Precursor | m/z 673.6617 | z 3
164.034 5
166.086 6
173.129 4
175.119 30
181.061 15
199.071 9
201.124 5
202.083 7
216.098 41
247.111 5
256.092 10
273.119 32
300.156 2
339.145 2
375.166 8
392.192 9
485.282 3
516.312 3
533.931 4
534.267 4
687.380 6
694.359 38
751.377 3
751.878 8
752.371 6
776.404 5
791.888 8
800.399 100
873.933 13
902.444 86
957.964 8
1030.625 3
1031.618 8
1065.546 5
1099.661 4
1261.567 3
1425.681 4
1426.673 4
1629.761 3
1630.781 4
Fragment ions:
- 175.119: y1 +R
- 516.312: y4 +ILD
- 687.380: y6 +GN
- 694.359: y11(2+)
- 751.878: y12(2+) +D
- 800.399: y13(2+) +P
- 873.933: y14(2+) +F
- 902.444: y15(2+) +G
- 216.098: b2 +SQ
- 273.119: b3 +G
- 791.888: y13-17(2+)
- 957.964: y16-17(2+)
- 199.071: b2-17
- 256.092: b3-17
Top hit: SQGFPDSYRFFGNILDR
Probability correct: 0.99
Mods: none
Monoisotopic mass: 2017.9646 Da

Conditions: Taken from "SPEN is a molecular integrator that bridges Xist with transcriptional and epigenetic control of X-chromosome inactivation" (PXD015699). organism=Mus musculus. Experimental condition: material: nuclear extract; extract: GFP-trap immunoprecipitate. Protease: trypsin. MS/MS on Q Exactive HF-X, fragmentation by HCD.